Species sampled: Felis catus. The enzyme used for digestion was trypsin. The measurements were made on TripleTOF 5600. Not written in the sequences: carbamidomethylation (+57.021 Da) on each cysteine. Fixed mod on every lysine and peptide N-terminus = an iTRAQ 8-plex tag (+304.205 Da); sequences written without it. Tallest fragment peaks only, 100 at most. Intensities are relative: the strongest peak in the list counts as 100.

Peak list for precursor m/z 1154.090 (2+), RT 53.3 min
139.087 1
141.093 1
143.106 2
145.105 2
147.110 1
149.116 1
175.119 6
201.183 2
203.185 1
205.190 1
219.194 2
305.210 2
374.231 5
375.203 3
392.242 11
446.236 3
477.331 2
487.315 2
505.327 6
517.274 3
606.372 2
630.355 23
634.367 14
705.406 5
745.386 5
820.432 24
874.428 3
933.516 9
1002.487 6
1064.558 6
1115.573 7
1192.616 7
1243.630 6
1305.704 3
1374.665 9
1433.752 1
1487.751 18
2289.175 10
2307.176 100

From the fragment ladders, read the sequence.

Precursor at m/z 1154.090 and 2+, hence neutral mass 2306.165 Da.

Starting from water plus a proton (19.018), the y series reads from the C-terminus:
y1 175.119: +156.101 = R
y3 375.203: +200.084 = a mass that would fit A + E
y4 446.236: +71.033 = A
y5 517.274: +71.038 = A
y6 630.355: +113.081 = L/I
y7 745.386: +115.031 = D
y8 874.428: +129.042 = E
y9 1002.487: +128.059 = Q
y10 1115.573: +113.086 = L/I
y11 1243.630: +128.057 = Q
y12 1374.665: +131.035 = M
y13 1487.751: +113.086 = L/I
MH+ - last y ion: 819.42 = a gap that this step does not resolve

b ions read from the N-terminal end; the starting point is a proton (1.007):
b1 392.242: +391.235 = S with the terminal +304.21
b2 505.327: +113.085 = L/I
b3 634.367: +129.040 = E
b4 705.406: +71.039 = A
b5 820.432: +115.026 = D
b6 933.516: +113.084 = L/I
b7 1064.558: +131.042 = M
b8 1192.616: +128.058 = Q
b9 1305.704: +113.088 = L/I
b10 1433.752: +128.048 = Q

From these steps alone: SLEADLMQLQEDLAA(200.084 Da)R. I and L are not distinguished.

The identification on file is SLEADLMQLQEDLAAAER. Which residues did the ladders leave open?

AE accounts for the 200.084 gap (calc. 200.080).
Calculated mass 2306.173 Da; observed 2306.165 Da.

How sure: 0.99
Fragment annotation:
175.119  y1
305.210  intact tag
375.203  y3
392.242  b1
446.236  y4
477.331  a2
487.315  b2-H2O
505.327  b2
517.274  y5
606.372  a3
630.355  y6
634.367  b3
705.406  b4
745.386  y7
820.432  b5
874.428  y8
933.516  b6
1002.487  y9
1064.558  b7
1115.573  y10
1192.616  b8
1243.630  y11
1305.704  b9
1374.665  y12
1433.752  b10
1487.751  y13
2307.176  precursor